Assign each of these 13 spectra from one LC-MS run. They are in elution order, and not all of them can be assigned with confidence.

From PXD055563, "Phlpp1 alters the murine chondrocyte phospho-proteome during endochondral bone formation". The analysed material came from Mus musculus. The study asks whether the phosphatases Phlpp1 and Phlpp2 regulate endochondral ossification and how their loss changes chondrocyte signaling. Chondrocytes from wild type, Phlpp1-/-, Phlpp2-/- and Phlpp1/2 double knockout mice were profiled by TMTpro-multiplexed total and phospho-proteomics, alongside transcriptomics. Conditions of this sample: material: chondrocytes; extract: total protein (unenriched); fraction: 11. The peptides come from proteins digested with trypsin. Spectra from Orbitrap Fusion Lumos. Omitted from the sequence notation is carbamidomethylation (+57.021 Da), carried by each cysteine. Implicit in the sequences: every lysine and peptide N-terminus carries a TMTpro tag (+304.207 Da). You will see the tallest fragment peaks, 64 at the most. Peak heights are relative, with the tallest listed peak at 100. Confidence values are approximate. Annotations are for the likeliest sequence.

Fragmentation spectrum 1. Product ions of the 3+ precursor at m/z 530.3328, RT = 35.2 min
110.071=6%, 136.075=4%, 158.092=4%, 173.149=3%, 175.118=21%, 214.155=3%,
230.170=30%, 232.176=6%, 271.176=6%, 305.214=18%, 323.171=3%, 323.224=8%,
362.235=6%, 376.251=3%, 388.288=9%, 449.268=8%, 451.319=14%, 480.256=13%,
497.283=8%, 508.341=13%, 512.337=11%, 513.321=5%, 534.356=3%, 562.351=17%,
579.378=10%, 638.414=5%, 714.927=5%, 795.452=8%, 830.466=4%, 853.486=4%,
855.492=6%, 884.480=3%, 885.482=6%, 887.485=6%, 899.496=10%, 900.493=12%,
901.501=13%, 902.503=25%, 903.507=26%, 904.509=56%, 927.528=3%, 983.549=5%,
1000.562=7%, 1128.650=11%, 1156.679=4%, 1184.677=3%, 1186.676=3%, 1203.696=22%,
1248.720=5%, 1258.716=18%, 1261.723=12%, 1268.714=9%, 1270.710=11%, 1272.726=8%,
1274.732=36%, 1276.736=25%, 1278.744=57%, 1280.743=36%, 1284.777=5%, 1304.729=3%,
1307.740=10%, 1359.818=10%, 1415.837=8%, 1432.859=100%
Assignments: {"451.319": "y(1)", "508.341": "y(2)", "579.378": "y(3)", "795.452": "y(5)", "362.235": "b(1)", "562.351": "y(3)-NH3", "305.214": "whole tag"}
Suggested sequence: GKSEAGK (0.90)
Mass error: -0.0 ppm
Protein match: High mobility group protein B2 (Hmgb2, P30681)
Taxon: Mus musculus
Order not fixed by the main ion series: S3-E4

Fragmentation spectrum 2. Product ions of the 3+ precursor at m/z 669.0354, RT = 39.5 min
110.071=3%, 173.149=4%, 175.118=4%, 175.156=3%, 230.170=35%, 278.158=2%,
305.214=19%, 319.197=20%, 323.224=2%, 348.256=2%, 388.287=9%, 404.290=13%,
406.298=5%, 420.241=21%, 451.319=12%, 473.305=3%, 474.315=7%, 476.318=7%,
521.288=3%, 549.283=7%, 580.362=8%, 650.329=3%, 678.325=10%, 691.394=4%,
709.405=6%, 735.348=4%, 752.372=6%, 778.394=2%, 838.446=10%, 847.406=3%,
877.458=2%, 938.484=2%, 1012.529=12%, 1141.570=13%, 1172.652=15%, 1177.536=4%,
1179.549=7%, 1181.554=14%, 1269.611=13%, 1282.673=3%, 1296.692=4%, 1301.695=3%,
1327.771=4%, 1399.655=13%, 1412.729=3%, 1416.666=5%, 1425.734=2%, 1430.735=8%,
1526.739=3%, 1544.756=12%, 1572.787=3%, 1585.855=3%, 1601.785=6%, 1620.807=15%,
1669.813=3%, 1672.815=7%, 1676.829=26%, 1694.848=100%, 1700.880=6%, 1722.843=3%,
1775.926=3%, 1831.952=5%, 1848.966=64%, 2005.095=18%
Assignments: {"451.319": "y(1)", "580.362": "y(2)", "709.405": "y(3)", "838.446": "y(4)", "1327.771": "y(6)", "1585.855": "y(8)", "420.241": "b(1)", "549.283": "b(2)", "678.325": "b(3)", "735.348": "b(4)", "1296.692": "b(6)", "1425.734": "b(7)", "691.394": "y(3)-H2O", "521.288": "a(2)", "650.329": "a(3)", "2005.095": "precursor", "305.214": "whole tag"}
Suggested sequence: DEEGKEEEK (0.99)
Mass error: +0.5 ppm
Protein match: Calnexin (Canx, P35564)
Taxon: Mus musculus
Order not fixed by the main ion series: none

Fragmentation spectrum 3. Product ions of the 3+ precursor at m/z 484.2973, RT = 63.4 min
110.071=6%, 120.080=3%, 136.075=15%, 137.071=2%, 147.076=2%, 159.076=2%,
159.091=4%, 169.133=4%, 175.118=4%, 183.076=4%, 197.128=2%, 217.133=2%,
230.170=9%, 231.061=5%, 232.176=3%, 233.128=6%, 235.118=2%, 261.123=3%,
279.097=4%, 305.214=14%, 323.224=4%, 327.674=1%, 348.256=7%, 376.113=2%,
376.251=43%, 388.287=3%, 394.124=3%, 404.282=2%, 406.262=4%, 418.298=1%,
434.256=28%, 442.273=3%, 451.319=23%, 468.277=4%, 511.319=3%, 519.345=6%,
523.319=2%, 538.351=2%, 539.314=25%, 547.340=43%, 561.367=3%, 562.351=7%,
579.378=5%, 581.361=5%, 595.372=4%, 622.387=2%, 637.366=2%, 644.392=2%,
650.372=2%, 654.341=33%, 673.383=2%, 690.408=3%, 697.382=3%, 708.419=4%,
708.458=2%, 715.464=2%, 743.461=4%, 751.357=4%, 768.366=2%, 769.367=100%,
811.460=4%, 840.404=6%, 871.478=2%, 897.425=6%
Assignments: {"451.319": "y(1)", "579.378": "y(2)", "708.419": "y(3)", "434.256": "b(1)", "547.340": "b(2)", "644.392": "b(3)", "743.461": "b(4)", "561.367": "y(2)-H2O", "562.351": "y(2)-NH3", "690.408": "y(3)-H2O", "406.262": "a(1)", "519.345": "a(2)", "715.464": "a(4)", "305.214": "whole tag"}
Suggested sequence: EIPVEQK (0.99)
Mass error: +0.9 ppm
Protein match: Nucleolar RNA helicase 2 (Ddx21, Q9JIK5)
Taxon: Mus musculus
Order not fixed by the main ion series: none

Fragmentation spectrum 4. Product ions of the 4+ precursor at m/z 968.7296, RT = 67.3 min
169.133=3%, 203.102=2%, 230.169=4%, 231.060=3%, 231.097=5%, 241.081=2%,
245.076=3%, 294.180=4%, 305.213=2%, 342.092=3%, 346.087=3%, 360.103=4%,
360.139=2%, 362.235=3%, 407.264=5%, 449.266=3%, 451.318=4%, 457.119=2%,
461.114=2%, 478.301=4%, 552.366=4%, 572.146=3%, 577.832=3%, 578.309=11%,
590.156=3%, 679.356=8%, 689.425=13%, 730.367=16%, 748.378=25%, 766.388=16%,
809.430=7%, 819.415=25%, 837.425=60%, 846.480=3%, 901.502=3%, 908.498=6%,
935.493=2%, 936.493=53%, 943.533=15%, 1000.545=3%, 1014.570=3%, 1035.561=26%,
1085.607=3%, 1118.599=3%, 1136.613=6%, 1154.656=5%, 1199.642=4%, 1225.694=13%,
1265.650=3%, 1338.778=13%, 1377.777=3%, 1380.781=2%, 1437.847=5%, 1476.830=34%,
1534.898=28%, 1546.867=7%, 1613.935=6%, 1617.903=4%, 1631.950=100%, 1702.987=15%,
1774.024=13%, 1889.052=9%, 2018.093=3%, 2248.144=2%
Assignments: {"451.318": "y(1)", "552.366": "y(2)", "689.425": "y(3)", "901.502": "y(5)", "1154.656": "y(7)", "577.832": "y(7)(2+)", "1225.694": "y(8)", "1338.778": "y(9)", "1437.847": "y(10)", "1534.898": "y(11)", "1631.950": "y(12)", "1702.987": "y(13)", "1774.024": "y(14)", "1889.052": "y(15)", "2018.093": "y(16)", "2248.144": "y(18)", "362.235": "b(1)", "449.266": "b(2)", "578.309": "b(3)", "679.356": "b(4)", "766.388": "b(5)", "837.425": "b(6)", "936.493": "b(7)", "1035.561": "b(8)", "1136.613": "b(9)", "1265.650": "b(10)", "1613.935": "y(12)-H2O", "1000.545": "y(16)-H2O(2+)", "748.378": "b(5)-H2O", "819.415": "b(6)-H2O", "1118.599": "b(9)-H2O", "809.430": "a(6)", "908.498": "a(7)", "203.102": "int(ET-CO)", "231.060": "int(DD)", "231.097": "int(ET)", "245.076": "int(ED)", "294.180": "int(PPV)", "342.092": "int(EDD-H2O)", "346.087": "int(DDD)", "360.103": "int(EDD)", "360.139": "int(TEE)", "407.264": "int(PPVI)", "461.114": "int(DDDD)", "478.301": "int(PPVIA)", "305.213": "whole tag"}
Suggested sequence: GSETSAVVTEEDDDDEDAAPPVIAPRPDHTK (0.99)
Mass error: +0.0 ppm
Protein match: Serine/threonine-protein kinase PAK 2 (Pak2, Q8CIN4)
Taxon: Mus musculus
Order not fixed by the main ion series: E11-D13, P25-R26, P27-D28

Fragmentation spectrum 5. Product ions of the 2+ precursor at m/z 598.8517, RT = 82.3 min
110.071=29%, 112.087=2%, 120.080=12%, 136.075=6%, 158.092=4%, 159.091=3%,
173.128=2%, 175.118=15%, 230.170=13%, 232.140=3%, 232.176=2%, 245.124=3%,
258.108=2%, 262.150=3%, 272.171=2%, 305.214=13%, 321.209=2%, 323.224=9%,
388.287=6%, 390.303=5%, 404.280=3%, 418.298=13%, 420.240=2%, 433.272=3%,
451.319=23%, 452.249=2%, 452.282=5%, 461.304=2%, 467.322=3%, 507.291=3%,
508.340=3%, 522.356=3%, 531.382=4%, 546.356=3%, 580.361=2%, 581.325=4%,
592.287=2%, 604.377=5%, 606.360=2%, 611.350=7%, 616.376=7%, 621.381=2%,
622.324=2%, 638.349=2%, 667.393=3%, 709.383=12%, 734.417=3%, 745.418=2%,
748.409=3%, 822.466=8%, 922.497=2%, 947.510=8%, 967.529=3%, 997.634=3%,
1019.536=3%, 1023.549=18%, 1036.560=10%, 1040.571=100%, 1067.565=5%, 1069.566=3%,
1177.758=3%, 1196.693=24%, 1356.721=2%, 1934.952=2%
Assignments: {"175.118": "y(1)", "262.150": "y(2)", "616.376": "y(5)", "745.418": "y(6)", "452.282": "b(1)", "581.325": "b(2)", "709.383": "b(3)", "822.466": "b(4)", "158.092": "y(1)-NH3", "245.124": "y(2)-NH3", "1196.693": "precursor", "112.087": "immonium R-NH3", "120.080": "immonium F", "305.214": "whole tag"}
Suggested sequence: FEQLISR (0.99)
Mass error: +0.2 ppm
Protein match: Pre-mRNA-splicing factor SYF1 (Xab2, Q9DCD2)
Taxon: Mus musculus
Order not fixed by the main ion series: none

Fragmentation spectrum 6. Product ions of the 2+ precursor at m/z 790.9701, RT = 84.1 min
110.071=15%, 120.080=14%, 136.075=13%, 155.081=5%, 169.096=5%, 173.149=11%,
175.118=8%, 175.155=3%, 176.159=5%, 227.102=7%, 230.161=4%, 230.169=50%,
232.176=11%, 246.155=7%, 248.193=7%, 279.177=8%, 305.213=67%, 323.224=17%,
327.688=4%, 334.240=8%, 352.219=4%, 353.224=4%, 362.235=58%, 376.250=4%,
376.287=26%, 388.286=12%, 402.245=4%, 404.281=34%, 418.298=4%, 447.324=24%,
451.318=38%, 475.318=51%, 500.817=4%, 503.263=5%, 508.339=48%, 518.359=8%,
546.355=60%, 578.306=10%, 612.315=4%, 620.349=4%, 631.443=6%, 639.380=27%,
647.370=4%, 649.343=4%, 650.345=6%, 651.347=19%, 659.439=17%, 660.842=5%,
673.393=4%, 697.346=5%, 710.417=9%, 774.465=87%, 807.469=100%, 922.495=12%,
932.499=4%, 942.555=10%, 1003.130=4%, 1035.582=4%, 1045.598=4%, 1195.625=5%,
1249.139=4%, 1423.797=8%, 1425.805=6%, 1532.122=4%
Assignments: {"451.318": "y(1)", "508.339": "y(2)", "639.380": "y(3)", "710.417": "y(4)", "807.469": "y(5)", "922.495": "y(6)", "1035.582": "y(7)", "362.235": "b(1)", "475.318": "b(2)", "546.355": "b(3)", "659.439": "b(4)", "774.465": "b(5)", "942.555": "b(7)", "334.240": "a(1)", "447.324": "a(2)", "518.359": "a(3)", "631.443": "a(4)", "169.096": "int(PA)", "305.213": "whole tag"}
Suggested sequence: GIALDPAMGK (0.99)
Mass error: +0.2 ppm
Protein match: Prolow-density lipoprotein receptor-related protein 1 (Lrp1, Q91ZX7)
Taxon: Mus musculus
Order not fixed by the main ion series: none

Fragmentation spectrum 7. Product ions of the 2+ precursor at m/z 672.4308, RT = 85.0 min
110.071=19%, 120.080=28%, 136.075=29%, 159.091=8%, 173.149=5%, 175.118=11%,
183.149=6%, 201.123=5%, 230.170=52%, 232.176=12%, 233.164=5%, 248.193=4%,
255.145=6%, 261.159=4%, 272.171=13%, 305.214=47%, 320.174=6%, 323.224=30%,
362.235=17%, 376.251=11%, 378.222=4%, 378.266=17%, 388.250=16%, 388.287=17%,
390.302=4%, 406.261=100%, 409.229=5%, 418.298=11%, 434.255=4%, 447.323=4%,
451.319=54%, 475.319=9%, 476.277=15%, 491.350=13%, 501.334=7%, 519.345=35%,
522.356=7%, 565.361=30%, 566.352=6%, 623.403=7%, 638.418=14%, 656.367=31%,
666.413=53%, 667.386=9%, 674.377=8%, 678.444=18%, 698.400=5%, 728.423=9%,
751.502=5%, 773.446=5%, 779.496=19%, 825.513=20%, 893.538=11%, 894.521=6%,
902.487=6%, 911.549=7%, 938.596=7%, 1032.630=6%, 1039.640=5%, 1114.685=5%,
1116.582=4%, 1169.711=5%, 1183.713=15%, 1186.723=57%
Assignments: {"451.319": "y(1)", "678.444": "y(4)", "825.513": "y(5)", "938.596": "y(6)", "406.261": "b(1)", "519.345": "b(2)", "666.413": "b(3)", "893.538": "b(6)", "501.334": "b(2)-H2O", "378.266": "a(1)", "491.350": "a(2)", "638.418": "a(3)", "120.080": "immonium F", "305.214": "whole tag"}
Suggested sequence: TIFGGIK (0.40); TLFGGLK (0.40)
The sequence fits with Ile and with Leu.

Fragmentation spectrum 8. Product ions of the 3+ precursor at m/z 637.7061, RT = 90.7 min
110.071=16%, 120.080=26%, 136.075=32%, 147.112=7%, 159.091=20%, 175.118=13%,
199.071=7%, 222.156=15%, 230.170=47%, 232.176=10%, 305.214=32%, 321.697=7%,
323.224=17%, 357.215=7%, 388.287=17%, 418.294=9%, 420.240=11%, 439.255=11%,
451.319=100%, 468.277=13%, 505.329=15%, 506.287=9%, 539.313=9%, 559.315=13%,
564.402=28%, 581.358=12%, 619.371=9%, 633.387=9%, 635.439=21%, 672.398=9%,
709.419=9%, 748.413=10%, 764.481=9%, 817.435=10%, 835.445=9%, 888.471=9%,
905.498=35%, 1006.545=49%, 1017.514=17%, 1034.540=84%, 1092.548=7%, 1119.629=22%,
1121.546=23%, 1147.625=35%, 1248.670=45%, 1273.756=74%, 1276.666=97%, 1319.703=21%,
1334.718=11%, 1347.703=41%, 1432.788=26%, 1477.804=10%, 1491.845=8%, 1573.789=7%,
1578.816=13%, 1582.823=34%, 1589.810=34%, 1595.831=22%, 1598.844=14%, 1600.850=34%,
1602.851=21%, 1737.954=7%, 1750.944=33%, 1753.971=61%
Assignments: {"451.319": "y(1)", "564.402": "y(2)", "635.439": "y(3)", "764.481": "y(4)", "905.498": "b(5)", "1034.540": "b(6)", "1147.625": "b(7)", "1276.666": "b(8)", "1347.703": "b(9)", "1432.788": "y(10)-H2O", "559.315": "b(2)-NH3", "672.398": "b(3)-NH3", "888.471": "b(5)-NH3", "1017.514": "b(6)-NH3", "1006.545": "a(6)", "1119.629": "a(7)", "1248.670": "a(8)", "1319.703": "a(9)", "305.214": "whole tag"}
Suggested sequence: RDLSEELEALK (0.99)
Mass error: -0.3 ppm
Protein match: Myosin-10 (Myh10, Q61879)
Taxon: Mus musculus
Order not fixed by the main ion series: R1-E5

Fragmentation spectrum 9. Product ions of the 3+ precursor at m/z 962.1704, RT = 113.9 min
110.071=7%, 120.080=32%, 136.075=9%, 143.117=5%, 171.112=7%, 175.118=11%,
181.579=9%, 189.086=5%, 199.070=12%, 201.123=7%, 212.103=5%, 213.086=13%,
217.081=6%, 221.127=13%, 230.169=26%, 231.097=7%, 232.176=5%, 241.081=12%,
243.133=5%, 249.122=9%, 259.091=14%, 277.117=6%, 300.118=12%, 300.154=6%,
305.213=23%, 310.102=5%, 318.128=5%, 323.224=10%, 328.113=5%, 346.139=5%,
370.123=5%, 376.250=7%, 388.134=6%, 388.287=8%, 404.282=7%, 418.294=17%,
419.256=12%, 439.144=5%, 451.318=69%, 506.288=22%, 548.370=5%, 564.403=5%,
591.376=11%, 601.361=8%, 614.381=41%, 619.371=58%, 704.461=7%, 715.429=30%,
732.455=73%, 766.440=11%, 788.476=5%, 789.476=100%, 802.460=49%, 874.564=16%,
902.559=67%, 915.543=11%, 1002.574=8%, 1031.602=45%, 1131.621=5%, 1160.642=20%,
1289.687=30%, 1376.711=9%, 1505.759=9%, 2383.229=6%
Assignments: {"451.318": "y(1)", "614.381": "y(2)", "715.429": "y(3)", "802.460": "y(4)", "915.543": "y(5)", "1002.574": "y(6)", "1131.621": "y(7)", "419.256": "b(1)", "506.288": "b(2)", "619.371": "b(3)", "732.455": "b(4)", "789.476": "b(5)", "902.559": "b(6)", "1031.602": "b(7)", "1160.642": "b(8)", "1289.687": "b(9)", "1376.711": "b(10)", "1505.759": "b(11)", "601.361": "b(3)-H2O", "591.376": "a(3)", "704.461": "a(4)", "874.564": "a(6)", "143.117": "int(LG-CO)", "171.112": "int(LG)", "189.086": "int(ST)", "199.070": "int(ES-H2O)", "201.123": "int(SL)", "213.086": "int(ET-H2O)", "217.081": "int(ES)", "221.127": "int(TF-CO)", "231.097": "int(ET)", "241.081": "int(EE-H2O)", "243.133": "int(LE)", "249.122": "int(TF)", "259.091": "int(EE)", "277.117": "int(FE)", "300.118": "int(SET-H2O)", "300.154": "int(GLE)", "318.128": "int(SET)", "370.123": "int(EEE-H2O)", "388.134": "int(EEE)", "120.080": "immonium F", "136.075": "immonium Y", "305.213": "whole tag"}
Suggested sequence: NSLLGLEEESETFESISTYK (0.99)
Mass error: +0.3 ppm
Protein match: Sulfate transporter (Slc26a2, Q62273)
Taxon: Mus musculus
Order not fixed by the main ion series: T12-F13

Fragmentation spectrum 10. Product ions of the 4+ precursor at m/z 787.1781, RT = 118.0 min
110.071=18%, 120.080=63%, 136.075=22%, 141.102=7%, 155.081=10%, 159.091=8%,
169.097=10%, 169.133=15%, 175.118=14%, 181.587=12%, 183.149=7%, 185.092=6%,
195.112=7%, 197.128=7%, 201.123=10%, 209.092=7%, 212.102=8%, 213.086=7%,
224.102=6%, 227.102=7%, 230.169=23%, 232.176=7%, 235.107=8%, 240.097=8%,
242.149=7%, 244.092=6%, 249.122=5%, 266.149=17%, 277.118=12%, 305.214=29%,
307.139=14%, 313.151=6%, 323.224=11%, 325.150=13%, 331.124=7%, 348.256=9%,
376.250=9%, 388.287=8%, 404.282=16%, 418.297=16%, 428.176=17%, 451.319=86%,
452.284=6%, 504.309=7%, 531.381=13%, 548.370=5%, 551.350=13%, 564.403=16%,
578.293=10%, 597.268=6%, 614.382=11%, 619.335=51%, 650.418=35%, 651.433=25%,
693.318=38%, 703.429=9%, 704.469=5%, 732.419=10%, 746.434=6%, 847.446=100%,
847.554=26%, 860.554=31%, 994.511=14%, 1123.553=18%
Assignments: {"451.319": "y(1)", "564.403": "y(2)", "651.433": "y(3)", "847.554": "y(5)", "376.250": "b(1)", "504.309": "b(2)", "619.335": "b(3)", "732.419": "b(4)", "847.446": "b(5)", "994.511": "b(6)", "1123.553": "b(7)", "348.256": "a(1)", "141.102": "int(PA-CO)", "169.097": "int(PA)", "169.133": "int(PV-CO)", "185.092": "int(PS)", "195.112": "int(PP)", "197.128": "int(PV)", "201.123": "int(SL)", "209.092": "int(EP-H2O)", "213.086": "int(DP)", "227.102": "int(EP)", "242.149": "int(QL)", "244.092": "int(QD)", "249.122": "int(FE-CO)", "266.149": "int(PPA)", "277.118": "int(FE)", "313.151": "int(PSQ)", "331.124": "int(SQD)", "428.176": "int(PSQD)", "578.293": "int(PPAPSQ)", "120.080": "immonium F", "305.214": "whole tag"}
Suggested sequence: AQDLDFEQLLEPPAPSQDPVSLK (0.99)
Mass error: -0.2 ppm
Order not fixed by the main ion series: Q8-D18, P19-V20

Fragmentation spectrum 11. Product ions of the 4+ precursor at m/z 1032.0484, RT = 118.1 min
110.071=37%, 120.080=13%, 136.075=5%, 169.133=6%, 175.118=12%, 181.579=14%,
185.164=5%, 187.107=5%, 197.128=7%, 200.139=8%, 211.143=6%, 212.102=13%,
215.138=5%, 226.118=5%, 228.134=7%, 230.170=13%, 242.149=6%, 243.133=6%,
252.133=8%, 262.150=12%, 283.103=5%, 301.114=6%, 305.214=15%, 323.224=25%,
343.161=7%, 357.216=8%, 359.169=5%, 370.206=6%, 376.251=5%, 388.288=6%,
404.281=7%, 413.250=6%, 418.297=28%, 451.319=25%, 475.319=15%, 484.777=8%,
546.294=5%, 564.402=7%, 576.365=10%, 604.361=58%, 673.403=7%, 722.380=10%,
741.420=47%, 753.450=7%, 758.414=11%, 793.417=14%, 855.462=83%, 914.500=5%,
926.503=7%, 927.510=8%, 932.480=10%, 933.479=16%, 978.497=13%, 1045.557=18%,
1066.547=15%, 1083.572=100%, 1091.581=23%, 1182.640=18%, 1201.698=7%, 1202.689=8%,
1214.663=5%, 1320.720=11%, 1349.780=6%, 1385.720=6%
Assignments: {"175.118": "y(1)", "212.102": "y(3)(2+)", "376.251": "b(1)", "722.380": "b(4)", "793.417": "b(5)", "978.497": "b(7)", "1091.581": "b(8)", "926.503": "y(9)-CH4SO", "1320.720": "y(13)-CH4SO", "914.500": "b(7)-CH4SO", "305.214": "whole tag", "927.510": "y(9)-CH4SO 13C"}
Suggested sequence: AM(ox)QAAGQIPATALLPTMTPDGLAVTPTPVPVVGSQM(ox)TR (0.45); AM(ox)QAAGQIPATALLPTM(ox)TPDGLAVTPTPVPVVGSQMTR (0.15)
Positional isomers that this scan does not fully resolve.

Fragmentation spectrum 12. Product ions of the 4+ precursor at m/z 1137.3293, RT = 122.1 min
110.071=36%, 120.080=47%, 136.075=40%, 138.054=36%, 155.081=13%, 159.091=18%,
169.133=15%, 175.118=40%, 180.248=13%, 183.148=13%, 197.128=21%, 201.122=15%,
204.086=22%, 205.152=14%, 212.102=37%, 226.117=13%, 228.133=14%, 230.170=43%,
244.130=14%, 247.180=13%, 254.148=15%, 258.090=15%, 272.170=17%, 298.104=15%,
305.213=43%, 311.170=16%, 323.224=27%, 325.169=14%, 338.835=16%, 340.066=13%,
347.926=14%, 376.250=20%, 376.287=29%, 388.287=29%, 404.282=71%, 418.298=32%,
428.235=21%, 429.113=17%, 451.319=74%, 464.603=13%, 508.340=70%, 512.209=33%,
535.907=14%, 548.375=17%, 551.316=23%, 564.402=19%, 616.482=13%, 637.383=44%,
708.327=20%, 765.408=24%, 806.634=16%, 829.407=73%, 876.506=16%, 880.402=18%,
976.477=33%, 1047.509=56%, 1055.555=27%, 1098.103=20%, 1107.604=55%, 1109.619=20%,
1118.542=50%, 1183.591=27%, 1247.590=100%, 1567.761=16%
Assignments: {"451.319": "y(1)", "508.340": "y(2)", "637.383": "y(3)", "1107.604": "y(8)", "404.282": "b(1)", "551.316": "b(2)", "829.407": "b(4)", "976.477": "b(5)", "1047.509": "b(6)", "1118.542": "b(7)", "1247.590": "b(8)", "765.408": "b(4)-CH4SO", "1183.591": "b(8)-CH4SO", "376.287": "a(1)", "155.081": "int(PG)", "201.122": "int(TV)", "212.102": "int(NP)", "311.170": "int(PNV)", "512.209": "int(PGNNE)", "120.080": "immonium F", "136.075": "immonium Y", "159.091": "immonium W", "305.213": "whole tag"}
Suggested sequence: VM(ox)YDFAAEPGNNELTVTEGEIITVTNPNVGGGWLEGK (0.90)
Mass error: +0.2 ppm
Protein match: Sorting nexin-9 (Snx9, Q91VH2)
Taxon: Mus musculus
Order not fixed by the main ion series: Y3-D4, P9-V29, G30-L34

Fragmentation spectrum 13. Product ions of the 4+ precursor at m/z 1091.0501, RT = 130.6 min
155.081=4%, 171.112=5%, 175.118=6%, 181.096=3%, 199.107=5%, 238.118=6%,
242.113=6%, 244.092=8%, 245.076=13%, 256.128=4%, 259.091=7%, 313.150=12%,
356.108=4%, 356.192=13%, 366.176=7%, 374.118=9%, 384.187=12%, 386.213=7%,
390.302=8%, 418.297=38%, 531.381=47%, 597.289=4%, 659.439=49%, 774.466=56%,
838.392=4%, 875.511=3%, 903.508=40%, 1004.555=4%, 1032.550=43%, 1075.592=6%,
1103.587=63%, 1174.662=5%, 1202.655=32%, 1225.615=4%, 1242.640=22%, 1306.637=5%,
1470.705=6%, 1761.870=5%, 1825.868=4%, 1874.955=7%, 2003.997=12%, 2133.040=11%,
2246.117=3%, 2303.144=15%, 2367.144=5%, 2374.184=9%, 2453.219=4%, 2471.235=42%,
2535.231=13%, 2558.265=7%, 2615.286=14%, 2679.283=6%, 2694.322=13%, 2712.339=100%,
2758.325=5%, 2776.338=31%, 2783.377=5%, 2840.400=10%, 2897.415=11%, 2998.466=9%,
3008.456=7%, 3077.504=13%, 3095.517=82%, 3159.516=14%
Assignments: {"175.118": "y(1)", "1306.637": "y(10)", "1825.868": "y(15)", "2367.144": "y(20)", "2535.231": "y(22)", "2679.283": "y(24)", "2776.338": "y(25)", "3159.516": "y(30)", "418.297": "b(1)", "531.381": "b(2)", "659.439": "b(3)", "774.466": "b(4)", "903.508": "b(5)", "1032.550": "b(6)", "1103.587": "b(7)", "1202.655": "b(8)", "386.213": "y(3)-CH4SO", "1242.640": "y(10)-CH4SO", "1761.870": "y(15)-CH4SO", "1874.955": "y(16)-CH4SO", "2003.997": "y(17)-CH4SO", "2133.040": "y(18)-CH4SO", "2246.117": "y(19)-CH4SO", "2303.144": "y(20)-CH4SO", "2374.184": "y(21)-CH4SO", "2471.235": "y(22)-CH4SO", "2558.265": "y(23)-CH4SO", "2615.286": "y(24)-CH4SO", "2712.339": "y(25)-CH4SO", "2758.325": "y(25)-H2O", "2783.377": "y(26)-CH4SO", "2840.400": "y(27)-CH4SO", "2897.415": "y(28)-CH4SO", "2998.466": "y(29)-CH4SO", "3095.517": "y(30)-CH4SO", "390.302": "a(1)", "875.511": "a(5)", "1004.555": "a(6)", "1075.592": "a(7)", "1174.662": "a(8)", "155.081": "int(PG)", "171.112": "int(AV)", "181.096": "int(PT-H2O)", "199.107": "int(PT)", "238.118": "int(PTG-H2O)", "242.113": "int(PGS)", "244.092": "int(QD)", "245.076": "int(DE)", "256.128": "int(PTG)", "259.091": "int(EE)", "313.150": "int(PTGG)", "356.108": "int(DEE-H2O)", "374.118": "int(DEE)", "384.187": "int(PTGGA)", "597.289": "int(PAGLEE)"}
Suggested sequence: LIQDEEAVPTGGAPGSPAGLEEIFGSLDSLREEIEQM(ox)R (0.90)
Mass error: +0.2 ppm
Protein match: Collagen alpha-2(XI) chain (Col11a2, Q64739)
Taxon: Mus musculus
Order not fixed by the main ion series: P9-A13, G15-S16, P17-A18, G19-I23, F24-D28, S29-M37